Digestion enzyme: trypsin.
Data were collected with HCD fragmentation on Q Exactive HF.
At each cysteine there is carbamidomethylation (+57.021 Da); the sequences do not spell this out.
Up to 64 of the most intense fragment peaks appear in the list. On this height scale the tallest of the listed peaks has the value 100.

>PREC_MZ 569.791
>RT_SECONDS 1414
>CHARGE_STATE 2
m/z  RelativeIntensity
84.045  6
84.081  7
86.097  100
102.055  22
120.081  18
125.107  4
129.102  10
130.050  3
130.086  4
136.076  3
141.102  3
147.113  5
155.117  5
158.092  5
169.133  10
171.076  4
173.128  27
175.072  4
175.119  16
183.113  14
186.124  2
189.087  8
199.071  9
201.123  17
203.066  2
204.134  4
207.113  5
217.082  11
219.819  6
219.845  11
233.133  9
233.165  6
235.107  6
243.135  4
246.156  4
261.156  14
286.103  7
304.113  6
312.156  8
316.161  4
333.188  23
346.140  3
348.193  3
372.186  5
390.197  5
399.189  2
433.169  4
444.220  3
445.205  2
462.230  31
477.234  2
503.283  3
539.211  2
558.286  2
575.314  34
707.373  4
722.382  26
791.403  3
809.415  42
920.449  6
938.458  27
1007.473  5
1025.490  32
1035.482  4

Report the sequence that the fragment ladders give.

Taking the precursor at m/z 569.791 with its charge of 2+, we get a neutral mass of 1137.567 Da.

The y series is read from the C-terminus and starts from water plus a proton (19.018):
y1 175.119: +156.101 = R
y2 246.156: +71.037 = A
y3 333.188: +87.032 = S
y4 462.230: +129.042 = E
y5 575.314: +113.084 = L/I
y6 722.382: +147.068 = F
y7 809.415: +87.033 = S
y8 938.458: +129.043 = E
y9 1025.490: +87.032 = S
Last y -> MH+ (whole peptide): 113.08 = L/I

LSESFIESAR is the matched peptide, and its calculated mass is 1137.567 Da. Caveat: nothing in these steps tells L from I.

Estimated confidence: 99%
Ion assignments: 175.119 = y(1), 246.156 = y(2), 333.188 = y(3), 462.230 = y(4), 575.314 = y(5), 722.382 = y(6), 809.415 = y(7), 938.458 = y(8), 1025.490 = y(9), 201.123 = b(2), 158.092 = y(1)-NH3, 316.161 = y(3)-NH3, 444.220 = y(4)-H2O, 445.205 = y(4)-NH3, 558.286 = y(5)-NH3, 791.403 = y(7)-H2O, 920.449 = y(8)-H2O, 1007.473 = y(9)-H2O, 183.113 = b(2)-H2O, 312.156 = b(3)-H2O, 399.189 = b(4)-H2O, 173.128 = a(2), 189.087 = int(SE-CO), 199.071 = int(SE-H2O), 207.113 = int(SF-CO), 217.082 = int(SE), 235.107 = int(SF), 243.135 = int(IE), 286.103 = int(SES-H2O), 304.113 = int(SES), 348.193 = int(SFI), 477.234 = int(ESFI), 84.045 = Imm-E-H2O, 86.097 = Imm-L/I, 102.055 = Imm-E, 120.081 = Imm-F